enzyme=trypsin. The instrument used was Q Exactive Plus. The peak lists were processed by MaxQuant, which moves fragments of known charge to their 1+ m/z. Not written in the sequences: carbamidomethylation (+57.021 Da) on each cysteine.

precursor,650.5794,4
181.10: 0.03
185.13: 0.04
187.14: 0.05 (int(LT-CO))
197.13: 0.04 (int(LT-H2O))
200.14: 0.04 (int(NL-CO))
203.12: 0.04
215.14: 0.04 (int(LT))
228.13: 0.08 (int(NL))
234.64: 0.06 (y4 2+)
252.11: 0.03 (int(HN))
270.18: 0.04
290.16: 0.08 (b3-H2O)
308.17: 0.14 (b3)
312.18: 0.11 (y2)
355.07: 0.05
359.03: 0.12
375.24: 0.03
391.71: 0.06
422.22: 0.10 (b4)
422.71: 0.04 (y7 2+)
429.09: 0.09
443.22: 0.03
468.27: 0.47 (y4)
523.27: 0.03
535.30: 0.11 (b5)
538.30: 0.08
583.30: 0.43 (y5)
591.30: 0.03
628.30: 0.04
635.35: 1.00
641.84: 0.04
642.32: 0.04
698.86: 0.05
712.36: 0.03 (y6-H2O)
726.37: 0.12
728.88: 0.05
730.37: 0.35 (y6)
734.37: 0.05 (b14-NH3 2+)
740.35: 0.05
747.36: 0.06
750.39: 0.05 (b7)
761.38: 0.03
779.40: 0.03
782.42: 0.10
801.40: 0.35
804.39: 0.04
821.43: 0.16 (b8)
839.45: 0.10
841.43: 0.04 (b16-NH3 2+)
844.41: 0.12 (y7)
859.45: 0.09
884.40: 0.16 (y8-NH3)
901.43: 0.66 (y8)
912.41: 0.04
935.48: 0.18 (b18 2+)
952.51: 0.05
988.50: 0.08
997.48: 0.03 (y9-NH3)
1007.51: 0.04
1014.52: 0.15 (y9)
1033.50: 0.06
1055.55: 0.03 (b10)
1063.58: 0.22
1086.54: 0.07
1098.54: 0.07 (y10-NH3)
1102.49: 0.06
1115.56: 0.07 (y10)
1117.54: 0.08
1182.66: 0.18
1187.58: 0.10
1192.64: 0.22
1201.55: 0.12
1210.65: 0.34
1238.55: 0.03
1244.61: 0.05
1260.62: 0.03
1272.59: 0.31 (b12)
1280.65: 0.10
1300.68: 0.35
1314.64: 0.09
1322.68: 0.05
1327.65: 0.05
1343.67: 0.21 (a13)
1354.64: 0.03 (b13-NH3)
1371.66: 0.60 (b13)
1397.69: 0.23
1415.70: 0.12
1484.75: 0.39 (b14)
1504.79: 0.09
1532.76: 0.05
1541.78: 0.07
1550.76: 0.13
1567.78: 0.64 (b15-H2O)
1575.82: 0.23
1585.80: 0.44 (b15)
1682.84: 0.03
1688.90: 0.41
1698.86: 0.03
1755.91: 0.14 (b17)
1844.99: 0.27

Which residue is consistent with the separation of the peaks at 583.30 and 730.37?
The gap is 147.07, which matches phenylalanine (F), residue mass 147.07.

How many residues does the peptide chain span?
24 amino acid residues.

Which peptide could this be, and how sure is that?
GIHNLSQAPHGCVLTIGNFDGVHR
Estimated confidence: 0.99

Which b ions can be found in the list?
b3, b4, b5, b7, b8, b10, b12, b13, b14, b15, b17 and b18.

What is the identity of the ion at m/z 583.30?
At m/z 583.30: y5, corresponding to the last 5 residues (DGVHR), charge 1+.

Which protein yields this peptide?
Riboflavin biosynthesis protein (TUM16652_21940, A0ABD0BQ20), residues 6 to 29.